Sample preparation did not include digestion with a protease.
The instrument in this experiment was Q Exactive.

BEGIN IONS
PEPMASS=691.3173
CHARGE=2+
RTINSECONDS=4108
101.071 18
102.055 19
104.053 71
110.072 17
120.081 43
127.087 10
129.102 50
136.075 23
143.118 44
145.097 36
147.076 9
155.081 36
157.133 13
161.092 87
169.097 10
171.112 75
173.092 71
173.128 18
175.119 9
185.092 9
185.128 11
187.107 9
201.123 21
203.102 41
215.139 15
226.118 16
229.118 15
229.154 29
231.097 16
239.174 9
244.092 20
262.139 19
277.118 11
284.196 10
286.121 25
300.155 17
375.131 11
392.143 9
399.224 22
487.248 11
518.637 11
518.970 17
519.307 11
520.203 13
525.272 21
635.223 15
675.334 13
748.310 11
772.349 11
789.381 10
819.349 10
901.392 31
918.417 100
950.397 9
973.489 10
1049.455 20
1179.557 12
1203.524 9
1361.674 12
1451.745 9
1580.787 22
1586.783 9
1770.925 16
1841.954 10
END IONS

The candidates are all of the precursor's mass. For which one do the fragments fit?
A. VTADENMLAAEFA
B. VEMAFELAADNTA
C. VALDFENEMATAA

The answer is C.

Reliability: 0.99
Identified fragments: y2 (161.092) | y3 (262.139) | b2 (171.112) | b3 (284.196) | b4 (399.224) | b6 (675.334) | b7 (789.381) | b8 (918.417) | b9 (1049.455) | b7-NH3 (772.349) | b8-NH3 (901.392) | b11-H2O (1203.524) | a2 (143.118) | int ALD (300.155) | int NEM (375.131) | int DFE (392.143) | int FENE (520.203) | imm E (102.055) | imm M (104.053) | imm F (120.081)